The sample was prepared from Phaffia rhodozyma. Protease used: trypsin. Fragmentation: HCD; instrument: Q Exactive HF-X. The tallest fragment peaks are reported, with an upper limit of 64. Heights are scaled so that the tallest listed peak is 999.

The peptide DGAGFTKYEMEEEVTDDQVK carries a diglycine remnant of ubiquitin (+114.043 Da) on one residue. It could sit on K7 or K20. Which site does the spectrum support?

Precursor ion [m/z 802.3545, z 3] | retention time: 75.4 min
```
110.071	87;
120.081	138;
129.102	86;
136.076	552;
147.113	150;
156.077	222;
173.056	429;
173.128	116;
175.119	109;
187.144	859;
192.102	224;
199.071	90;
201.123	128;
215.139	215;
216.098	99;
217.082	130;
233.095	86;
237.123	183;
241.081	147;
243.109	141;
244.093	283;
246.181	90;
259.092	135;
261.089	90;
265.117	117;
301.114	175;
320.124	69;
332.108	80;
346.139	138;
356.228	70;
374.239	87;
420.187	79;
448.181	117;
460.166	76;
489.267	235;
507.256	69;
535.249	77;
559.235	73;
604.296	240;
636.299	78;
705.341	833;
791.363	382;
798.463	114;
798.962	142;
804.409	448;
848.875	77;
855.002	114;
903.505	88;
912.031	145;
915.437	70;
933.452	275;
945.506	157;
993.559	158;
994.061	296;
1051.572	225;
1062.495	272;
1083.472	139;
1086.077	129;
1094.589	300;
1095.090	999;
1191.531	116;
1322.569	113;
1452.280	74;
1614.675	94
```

Putting the modification on K7 matches y6 at 705.341, b7 at 791.363 and y7 at 804.409; putting it on K20 does not. The position is K7, as in DGAGFTK(gg)YEMEEEVTDDQVK.

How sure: almost certain, 99%
Interpreted peaks: 147.113 is y1, 246.181 is y2, 374.239 is y3, 489.267 is y4, 604.296 is y5, 705.341 is y6, 804.409 is y7, 933.452 is y8, 1062.495 is y9, 1191.531 is y10, 1322.569 is y11, 1614.675 is y13, 173.056 is b2, 244.093 is b3, 301.114 is b4, 448.181 is b5, 791.363 is b7, 1083.472 is b9, 129.102 is y1-H2O, 356.228 is y3-H2O, 915.437 is y8-H2O, 216.098 is a3, 420.187 is a5, 173.128 is int VT-CO, 199.071 is int TD-H2O, 201.123 is int VT, 217.082 is int TD, 233.095 is int EM-CO, 241.081 is int EE-H2O, 259.092 is int EE, 261.089 is int EM, 332.108 is int TDD, 460.166 is int TDDQ, 507.256 is int TK(gg)Y, 535.249 is int K(gg)YE, 636.299 is int TK(gg)YE, 120.081 is immonium F, 136.076 is immonium Y